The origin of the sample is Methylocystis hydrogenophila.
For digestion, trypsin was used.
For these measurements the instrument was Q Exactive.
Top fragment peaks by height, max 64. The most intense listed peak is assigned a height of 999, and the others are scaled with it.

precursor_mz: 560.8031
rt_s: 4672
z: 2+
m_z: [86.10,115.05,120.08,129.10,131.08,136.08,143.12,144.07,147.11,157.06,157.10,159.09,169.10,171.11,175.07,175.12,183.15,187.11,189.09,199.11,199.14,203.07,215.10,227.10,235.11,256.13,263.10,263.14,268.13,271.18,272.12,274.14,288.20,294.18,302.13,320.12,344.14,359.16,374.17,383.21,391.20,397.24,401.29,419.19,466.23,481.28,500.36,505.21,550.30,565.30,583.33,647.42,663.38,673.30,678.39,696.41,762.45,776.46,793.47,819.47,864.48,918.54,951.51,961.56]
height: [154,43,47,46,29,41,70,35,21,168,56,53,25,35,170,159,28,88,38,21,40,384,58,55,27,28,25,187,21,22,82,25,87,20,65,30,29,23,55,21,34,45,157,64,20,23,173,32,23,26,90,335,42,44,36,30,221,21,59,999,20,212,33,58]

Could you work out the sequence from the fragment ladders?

The precursor at m/z 560.8031, charge 2+, has a neutral mass of 1119.592 Da.

y series read C-terminus first; origin at water plus a proton (19.018):
y1 175.12: +156.10 = R
y2 288.20: +113.08 = L/I
y3 401.29: +113.09 = L/I
y4 500.36: +99.07 = V
y5 647.42: +147.06 = F
y6 762.45: +115.03 = D
y7 819.47: +57.02 = G
y8 918.54: +99.07 = V
From the last y ion to the intact peptide (MH+): 202.06 = maybe A + M, or D + S; order not shown

b ions in order from the N-terminus, measured from a proton (1.007):
b2 203.07: +202.06 = maybe A + M, or D + S; order not shown
b3 302.13: +99.06 = V
b4 359.16: +57.03 = G

That gives <gap 202.06>VGDFVLLR; these steps do not settle the rest. Mass does not tell L from I, so L stands for either.

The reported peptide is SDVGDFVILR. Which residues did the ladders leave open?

202.06 = SD (calculated 202.059)
Its calculated mass is 1119.592 Da, and the precursor gives 1119.592.

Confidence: 99%
Peak annotations:
imm. L/I	86.10
imm. F	120.08
internal VG-CO	129.10
internal VG	157.10
a2	175.07
y1	175.12
internal DV-CO	187.11
b2	203.07
internal DV	215.10
internal DF-CO	235.11
internal DF	263.10
y2-NH3	271.18
internal DVG	272.12
a3	274.14
y2	288.20
b3	302.13
internal GDF	320.12
b4	359.16
y3	401.29
internal VGDF	419.19
y4	500.36
y5	647.42
y6	762.45
y7	819.47
y8	918.54